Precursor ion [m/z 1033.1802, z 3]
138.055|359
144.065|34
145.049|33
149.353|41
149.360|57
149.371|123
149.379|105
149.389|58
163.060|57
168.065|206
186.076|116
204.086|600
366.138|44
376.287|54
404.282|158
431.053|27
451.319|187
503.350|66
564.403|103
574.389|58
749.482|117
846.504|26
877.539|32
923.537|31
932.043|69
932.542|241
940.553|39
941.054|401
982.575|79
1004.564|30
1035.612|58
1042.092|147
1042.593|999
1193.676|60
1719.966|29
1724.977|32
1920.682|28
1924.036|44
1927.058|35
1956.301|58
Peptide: [TMTpro]-VVAN[Glycan:HexNAc2Hex5]GTGTQGQLK[TMTpro]
Posterior probability: 90%
Close rivals: none found
Mods: a TMTpro tag on the N-terminus, an N-glycan of composition HexNAc2Hex5 on N4 and a TMTpro tag on K13
Calculated monoisotopic mass: 3096.5205 Da
Explained intensity: 74%
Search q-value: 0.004
From protein: Beta-glucuronidase (GUSB, P08236)
Residues: 269-281
Organism: Homo sapiens
Observed mass: 3096.519 Da
Order not shown by the fragments: G5-T6, G7-T8, G10-Q11
Interpreted peaks: 451.319 y1; 564.403 y2; 749.482 y4; 877.539 y5; 1035.612 y7; 1193.676 y9; 404.282 b1; 503.350 b2; 574.389 b3; 846.504 b6; 1004.564 b8; 376.287 a1; 138.055 ox HexNAc fragment; 144.065 ox HexNAc fragment; 168.065 ox HexNAc-2H2O; 186.076 ox HexNAc-H2O; 204.086 ox HexNAc; 366.138 ox HexHexNAc; 941.054 Y0 2+; 1042.593 Y1 2+

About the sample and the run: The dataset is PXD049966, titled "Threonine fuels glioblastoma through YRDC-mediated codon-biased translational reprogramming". The sample was obtained from Homo sapiens. The sample: strain: GSC456; material: glioblastoma stem cells; health: glioblastoma; fraction: 04. Enzyme used for proteolysis: trypsin. The mass spectrometer used was Orbitrap Fusion Lumos, with HCD as the fragmentation method.